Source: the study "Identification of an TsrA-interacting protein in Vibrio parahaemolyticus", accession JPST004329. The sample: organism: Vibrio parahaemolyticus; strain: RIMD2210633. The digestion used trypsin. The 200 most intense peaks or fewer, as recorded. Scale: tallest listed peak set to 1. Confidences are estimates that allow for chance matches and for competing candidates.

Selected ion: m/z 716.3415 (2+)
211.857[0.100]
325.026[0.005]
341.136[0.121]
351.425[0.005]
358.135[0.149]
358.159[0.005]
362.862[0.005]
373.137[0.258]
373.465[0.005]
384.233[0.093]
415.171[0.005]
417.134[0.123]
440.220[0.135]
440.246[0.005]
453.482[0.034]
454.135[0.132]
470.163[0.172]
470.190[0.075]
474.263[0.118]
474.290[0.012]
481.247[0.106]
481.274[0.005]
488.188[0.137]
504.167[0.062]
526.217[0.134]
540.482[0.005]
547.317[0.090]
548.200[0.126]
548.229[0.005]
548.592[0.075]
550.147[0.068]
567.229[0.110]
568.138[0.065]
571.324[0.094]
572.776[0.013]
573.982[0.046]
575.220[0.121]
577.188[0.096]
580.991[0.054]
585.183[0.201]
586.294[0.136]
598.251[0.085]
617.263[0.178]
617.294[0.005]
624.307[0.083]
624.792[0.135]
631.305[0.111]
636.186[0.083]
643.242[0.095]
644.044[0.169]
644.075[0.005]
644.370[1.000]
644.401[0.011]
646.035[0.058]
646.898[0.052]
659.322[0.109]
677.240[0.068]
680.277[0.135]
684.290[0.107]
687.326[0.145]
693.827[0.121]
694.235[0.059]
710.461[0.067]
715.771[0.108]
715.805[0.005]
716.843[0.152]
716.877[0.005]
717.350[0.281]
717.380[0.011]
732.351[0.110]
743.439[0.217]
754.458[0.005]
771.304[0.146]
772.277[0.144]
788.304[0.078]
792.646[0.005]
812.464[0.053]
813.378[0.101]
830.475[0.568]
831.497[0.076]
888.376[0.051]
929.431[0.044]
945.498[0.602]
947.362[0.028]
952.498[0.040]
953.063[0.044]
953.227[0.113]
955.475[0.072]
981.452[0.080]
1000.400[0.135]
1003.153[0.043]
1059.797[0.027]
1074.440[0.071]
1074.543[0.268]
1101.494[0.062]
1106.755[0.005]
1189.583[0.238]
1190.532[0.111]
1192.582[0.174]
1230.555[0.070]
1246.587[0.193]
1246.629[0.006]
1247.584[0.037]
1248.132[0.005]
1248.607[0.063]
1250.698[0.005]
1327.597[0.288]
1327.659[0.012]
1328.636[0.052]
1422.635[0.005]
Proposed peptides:
* NAGDEDSVVANNVK - 0.99
PTMs: none
Elemental formula: C57H94N18O25
Monoisotopic mass: 1430.6638 Da
Error: +3.3 ppm
Explained intensity: 34%
Annotated peaks: 358.135: b4 | 373.137: internal-AGDE | 474.263: y4 | 585.183: b6-NH3 | 644.370: y6 | 659.322: y13(2+) | 743.439: y7 | 788.304: b8 | 812.464: y8-H2O | 830.475: y8 | 945.498: y9 | 1074.543: y10 | 1246.587: y12 | 1247.584: y12 13C